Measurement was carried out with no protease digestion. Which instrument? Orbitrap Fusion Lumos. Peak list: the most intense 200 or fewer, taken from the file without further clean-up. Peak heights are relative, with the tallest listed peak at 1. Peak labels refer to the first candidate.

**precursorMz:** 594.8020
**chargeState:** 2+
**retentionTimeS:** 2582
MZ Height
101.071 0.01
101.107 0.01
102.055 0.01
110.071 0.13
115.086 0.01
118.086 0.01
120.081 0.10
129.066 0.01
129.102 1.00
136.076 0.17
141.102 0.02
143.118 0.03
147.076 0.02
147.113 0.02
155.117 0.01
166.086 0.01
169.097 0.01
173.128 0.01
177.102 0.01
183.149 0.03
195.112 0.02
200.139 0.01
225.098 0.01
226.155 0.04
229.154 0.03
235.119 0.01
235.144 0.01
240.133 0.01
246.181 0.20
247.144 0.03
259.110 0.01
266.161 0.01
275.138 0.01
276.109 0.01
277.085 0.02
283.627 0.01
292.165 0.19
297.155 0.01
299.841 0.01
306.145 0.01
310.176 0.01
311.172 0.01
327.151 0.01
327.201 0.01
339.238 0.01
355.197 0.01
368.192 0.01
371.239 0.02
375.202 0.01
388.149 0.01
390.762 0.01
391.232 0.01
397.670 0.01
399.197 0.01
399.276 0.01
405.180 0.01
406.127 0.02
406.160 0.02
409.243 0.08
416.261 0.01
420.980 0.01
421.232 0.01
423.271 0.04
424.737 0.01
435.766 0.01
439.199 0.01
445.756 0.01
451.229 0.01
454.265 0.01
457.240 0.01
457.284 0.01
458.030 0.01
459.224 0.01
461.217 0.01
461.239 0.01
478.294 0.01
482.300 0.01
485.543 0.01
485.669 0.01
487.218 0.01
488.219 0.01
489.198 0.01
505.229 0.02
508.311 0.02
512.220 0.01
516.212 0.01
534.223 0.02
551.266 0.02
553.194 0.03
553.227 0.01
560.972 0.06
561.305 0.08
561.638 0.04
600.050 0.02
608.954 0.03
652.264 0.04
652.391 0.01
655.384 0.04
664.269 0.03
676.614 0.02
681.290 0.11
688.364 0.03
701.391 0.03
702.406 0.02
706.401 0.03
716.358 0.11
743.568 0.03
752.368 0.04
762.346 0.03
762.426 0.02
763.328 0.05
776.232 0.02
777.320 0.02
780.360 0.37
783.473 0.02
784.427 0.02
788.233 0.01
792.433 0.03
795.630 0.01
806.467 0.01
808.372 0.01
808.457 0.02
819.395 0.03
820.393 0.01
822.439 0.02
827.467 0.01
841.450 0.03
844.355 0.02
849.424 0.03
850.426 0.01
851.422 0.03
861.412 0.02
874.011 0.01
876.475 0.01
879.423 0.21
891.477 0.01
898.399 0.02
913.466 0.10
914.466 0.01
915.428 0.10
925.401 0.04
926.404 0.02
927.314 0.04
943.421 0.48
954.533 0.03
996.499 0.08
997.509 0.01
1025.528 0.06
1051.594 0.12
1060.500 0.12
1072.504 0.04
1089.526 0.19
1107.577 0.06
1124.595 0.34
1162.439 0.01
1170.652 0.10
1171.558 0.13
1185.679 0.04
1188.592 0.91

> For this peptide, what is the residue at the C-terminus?
Valine (V)

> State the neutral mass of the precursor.
Neutral mass: 1187.589 Da; formula: (m/z − 1.00728) × 2.

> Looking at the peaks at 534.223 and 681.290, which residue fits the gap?
Peak-to-peak difference 147.067; matches phenylalanine (F), residue mass 147.068.

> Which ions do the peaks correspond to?
p: 1188.592
b7: 943.421
b6: 780.360
b7-CH4SO: 879.423
y2: 246.181
immonium Y: 136.076
y8: 1060.500
b6-CH4SO: 716.358
b5: 681.290
immonium F: 120.081
a7: 915.428
y7: 913.466
y3: 409.243
y8-CH4SO: 996.499
b6-NH3: 763.328
a6: 752.368
y5: 655.384
y2-NH3: 229.154
b5-NH3: 664.269
b6-H2O: 762.346
M(+15.99)EEF internal: 553.194
b4: 534.223
M(+15.99)EE internal: 406.127
EEF internal: 406.160
y6: 784.427
EEFV internal: 505.229
y4: 508.311
b3: 405.180
immonium E: 102.055
b4-H2O: 516.212
y1: 118.086
y3-H2O: 391.232
a1: 101.107
b2-NH3: 259.110
y7 M+1: 914.466
b3-NH3: 388.149
y7++: 457.240
y8-CH4SO M+1: 997.509

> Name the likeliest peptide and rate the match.
KM(+15.99)EEFVYKV - 99%

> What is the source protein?
Adiponectin receptor protein 1 (ADIPOR1, Q96A54, Homo sapiens), residues 79 to 87.

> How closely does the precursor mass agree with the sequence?
Calculated m/z: 594.8021; error: -0.2 ppm.

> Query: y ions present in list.
y1, y2, y3, y4, y5, y6, y7 and y8.